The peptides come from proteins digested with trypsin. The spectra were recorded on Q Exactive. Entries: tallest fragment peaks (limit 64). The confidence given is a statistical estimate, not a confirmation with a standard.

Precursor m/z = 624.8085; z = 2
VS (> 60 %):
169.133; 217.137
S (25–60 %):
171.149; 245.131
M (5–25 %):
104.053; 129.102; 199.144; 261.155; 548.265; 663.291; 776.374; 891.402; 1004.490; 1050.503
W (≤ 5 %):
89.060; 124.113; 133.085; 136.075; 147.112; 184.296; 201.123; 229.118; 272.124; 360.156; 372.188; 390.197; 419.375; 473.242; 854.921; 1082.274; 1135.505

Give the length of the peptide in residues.
11 residues long.

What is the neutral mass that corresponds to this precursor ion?
That works out to 1247.602 Da: (m/z − 1.00728) × 2.

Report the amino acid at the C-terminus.
Residue: lysine (K).

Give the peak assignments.
147.112 (y(1)+ +K), 261.155 (y(2)+ +N), 390.197 (y(3)+ +E), 548.265 (y(5)+ +GT), 663.291 (y(6)+ +D), 776.374 (y(7)+ +L), 891.402 (y(8)+ +D), 1004.490 (y(9)+ +I), 245.131 (b(2)+ +IM), 473.242 (b(4)+ +ID), 129.102 (y(1)-H2O+), 372.188 (y(3)-H2O+), 217.137 (a(2)+), 201.123 (internal ID-CO), 229.118 (internal ID), 360.156 (internal MID), 104.053 (M immonium)

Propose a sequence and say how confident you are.
IMIDLDGTENK
Confidence in the match: confident

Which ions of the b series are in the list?
b2 and b4.

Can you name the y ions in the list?
y1, y2, y3, y5, y6, y7, y8 and y9.